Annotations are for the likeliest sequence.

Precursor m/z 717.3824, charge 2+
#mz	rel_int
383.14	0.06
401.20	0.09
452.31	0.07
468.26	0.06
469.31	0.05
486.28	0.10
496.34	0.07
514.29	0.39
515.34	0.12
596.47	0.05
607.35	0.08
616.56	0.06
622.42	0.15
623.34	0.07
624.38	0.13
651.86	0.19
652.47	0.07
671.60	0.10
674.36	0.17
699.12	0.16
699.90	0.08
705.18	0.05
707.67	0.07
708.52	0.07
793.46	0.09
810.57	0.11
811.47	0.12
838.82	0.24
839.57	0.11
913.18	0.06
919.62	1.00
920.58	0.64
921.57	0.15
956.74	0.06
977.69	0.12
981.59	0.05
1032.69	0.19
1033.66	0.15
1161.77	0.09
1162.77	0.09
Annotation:
| m/z | ion |
|---|---|
| 624.38 | y(6) |
| 596.47 | b(6) |
| 810.57 | b(8) +DV |
| 607.35 | y(6)-NH3 |
| 793.46 | b(8)-NH3 |
| 708.52 | p-H2O^2 |
Peptide: LIANALDVNYSGAI
Estimated probability: 60%

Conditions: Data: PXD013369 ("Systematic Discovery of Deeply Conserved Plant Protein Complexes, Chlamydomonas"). Origin (species): Chlamydomonas reinhardtii. Sample conditions: run type: fraction series; strain: UTEX 2337 (cell wall-less); material: whole cells; extract: nuclear extract (CelLytic PN kit); method: size exclusion fractionation (BioSep-SEC-s4000), Orbitrap Fusion; fraction: 34. The digestion used trypsin. The fragment scans are low resolution (about ±0.5 m/z).